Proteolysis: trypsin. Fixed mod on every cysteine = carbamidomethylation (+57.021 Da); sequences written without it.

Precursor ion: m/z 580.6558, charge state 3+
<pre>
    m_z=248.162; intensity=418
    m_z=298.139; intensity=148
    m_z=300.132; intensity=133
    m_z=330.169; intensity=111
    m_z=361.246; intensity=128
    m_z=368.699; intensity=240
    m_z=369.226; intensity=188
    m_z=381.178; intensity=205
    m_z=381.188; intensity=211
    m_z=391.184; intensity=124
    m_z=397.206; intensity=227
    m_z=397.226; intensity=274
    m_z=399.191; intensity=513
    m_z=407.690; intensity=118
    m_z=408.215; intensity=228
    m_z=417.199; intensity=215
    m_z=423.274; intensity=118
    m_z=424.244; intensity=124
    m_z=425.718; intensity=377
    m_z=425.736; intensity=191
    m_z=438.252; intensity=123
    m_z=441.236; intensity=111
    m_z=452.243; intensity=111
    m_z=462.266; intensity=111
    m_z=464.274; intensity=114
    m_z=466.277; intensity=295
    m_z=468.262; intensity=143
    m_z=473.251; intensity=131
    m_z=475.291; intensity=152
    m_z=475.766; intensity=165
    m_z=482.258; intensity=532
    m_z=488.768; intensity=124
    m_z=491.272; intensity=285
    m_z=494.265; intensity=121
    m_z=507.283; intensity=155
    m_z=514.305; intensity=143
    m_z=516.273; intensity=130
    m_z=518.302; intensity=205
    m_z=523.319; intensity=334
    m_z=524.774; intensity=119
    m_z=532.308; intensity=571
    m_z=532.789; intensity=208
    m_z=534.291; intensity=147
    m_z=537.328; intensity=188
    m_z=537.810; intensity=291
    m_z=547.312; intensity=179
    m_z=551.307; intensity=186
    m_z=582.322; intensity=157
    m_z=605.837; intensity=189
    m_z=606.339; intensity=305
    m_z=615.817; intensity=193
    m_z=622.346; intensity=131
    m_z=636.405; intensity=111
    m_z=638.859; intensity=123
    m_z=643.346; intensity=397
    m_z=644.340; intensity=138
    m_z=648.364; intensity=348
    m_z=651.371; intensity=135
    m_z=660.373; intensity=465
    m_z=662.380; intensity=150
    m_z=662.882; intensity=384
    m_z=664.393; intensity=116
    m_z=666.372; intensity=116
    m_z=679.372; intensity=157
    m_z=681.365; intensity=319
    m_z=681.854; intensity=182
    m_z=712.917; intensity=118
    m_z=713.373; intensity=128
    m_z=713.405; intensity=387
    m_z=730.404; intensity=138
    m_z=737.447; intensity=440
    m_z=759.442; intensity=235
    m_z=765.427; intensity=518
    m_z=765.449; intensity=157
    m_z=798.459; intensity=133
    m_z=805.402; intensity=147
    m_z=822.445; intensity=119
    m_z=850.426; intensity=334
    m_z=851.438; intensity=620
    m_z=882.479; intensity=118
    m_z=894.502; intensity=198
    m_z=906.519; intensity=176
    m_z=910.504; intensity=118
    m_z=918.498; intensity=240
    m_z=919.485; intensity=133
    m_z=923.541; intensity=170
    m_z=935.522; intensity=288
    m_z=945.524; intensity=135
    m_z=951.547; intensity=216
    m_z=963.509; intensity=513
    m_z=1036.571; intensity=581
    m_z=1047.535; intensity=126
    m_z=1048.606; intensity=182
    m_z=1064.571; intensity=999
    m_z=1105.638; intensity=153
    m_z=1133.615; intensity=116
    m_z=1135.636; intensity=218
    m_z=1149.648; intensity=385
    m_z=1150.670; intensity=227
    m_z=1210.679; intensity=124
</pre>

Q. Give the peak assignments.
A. 248.162 (y2) | 298.139 (b3-H2O) | 300.132 (int(QGGG)) | 361.246 (y3) | 399.191 (b4-H2O) | 417.199 (b4) | 464.274 (int(IHRG)) | 475.291 (y5) | 482.258 (b9-H2O 2+) | 491.272 (b9 2+) | 514.305 (y6-H2O) | 532.308 (y6) | 605.837 (y12 2+) | 643.346 (y7-NH3) | 660.373 (y7) | 662.380 (y13 2+) | 681.365 (b14-H2O 2+) | 681.854 (b14-NH3 2+) | 712.917 (y14 2+) | 759.442 (y8) | 963.509 (b9-H2O) | 1210.679 (y12)

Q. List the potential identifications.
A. ESVTIHRGTVQGGGLTK, 0.99

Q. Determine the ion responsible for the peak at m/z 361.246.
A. The annotation at m/z 361.246 is y3, which stands for the last 3 residues (LTK), charge 1+.

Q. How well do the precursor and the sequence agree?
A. Against the calculated m/z of 580.6515, the error is +7.4 ppm.

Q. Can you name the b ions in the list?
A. b4 and b9.